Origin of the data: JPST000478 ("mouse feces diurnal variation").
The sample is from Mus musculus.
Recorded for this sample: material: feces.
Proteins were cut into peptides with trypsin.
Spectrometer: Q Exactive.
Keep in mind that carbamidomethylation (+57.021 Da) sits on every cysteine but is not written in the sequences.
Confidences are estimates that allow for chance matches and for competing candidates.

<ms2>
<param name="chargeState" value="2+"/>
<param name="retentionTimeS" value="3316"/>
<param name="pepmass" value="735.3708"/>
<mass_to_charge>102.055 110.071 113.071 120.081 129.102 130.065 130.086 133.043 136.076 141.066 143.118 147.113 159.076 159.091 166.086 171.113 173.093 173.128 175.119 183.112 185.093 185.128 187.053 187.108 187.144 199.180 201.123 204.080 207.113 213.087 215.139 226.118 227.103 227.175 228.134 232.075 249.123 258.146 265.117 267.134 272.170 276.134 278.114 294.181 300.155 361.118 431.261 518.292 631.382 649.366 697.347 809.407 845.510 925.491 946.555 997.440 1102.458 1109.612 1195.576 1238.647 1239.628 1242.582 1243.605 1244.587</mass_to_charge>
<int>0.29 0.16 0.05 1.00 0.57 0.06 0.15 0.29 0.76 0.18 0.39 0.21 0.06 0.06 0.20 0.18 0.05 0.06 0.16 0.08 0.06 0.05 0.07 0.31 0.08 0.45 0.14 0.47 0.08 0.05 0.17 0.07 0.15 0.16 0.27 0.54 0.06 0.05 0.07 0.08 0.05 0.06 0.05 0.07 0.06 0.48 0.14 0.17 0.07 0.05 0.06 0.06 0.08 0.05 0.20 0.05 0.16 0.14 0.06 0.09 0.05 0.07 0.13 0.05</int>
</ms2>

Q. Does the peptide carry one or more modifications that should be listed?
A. The answer is no.

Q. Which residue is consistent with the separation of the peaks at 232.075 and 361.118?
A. The interval measures 129.043 and matches glutamate (E), residue mass 129.043.

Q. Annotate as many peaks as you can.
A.
* 147.113 = y1
* 431.261 = y4
* 518.292 = y5
* 631.382 = y6
* 845.510 = y8
* 946.555 = y9
* 1109.612 = y10
* 1238.647 = y11
* 232.075 = b2
* 361.118 = b3
* 129.102 = y1-H2O
* 130.086 = y1-NH3
* 133.043 = a1
* 204.080 = a2
* 258.146 = SLG internal
* 102.055 = immonium E
* 136.076 = immonium Y

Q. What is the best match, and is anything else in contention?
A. CAEYTTLLSLGNK (confidence 99%)

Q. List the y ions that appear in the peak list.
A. y1, y4, y5, y6, y8, y9, y10 and y11.

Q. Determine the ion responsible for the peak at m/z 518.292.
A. At m/z 518.292 the ion is y5, which denotes the last 5 residues (SLGNK), charge 1+.

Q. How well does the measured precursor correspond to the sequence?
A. Error in ppm: +2.6 (calculated m/z 735.3689).

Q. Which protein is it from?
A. ADP-ribosyl cyclase/cyclic ADP-ribose hydrolase 2 (Bst1, Q64277), residues 46 to 58.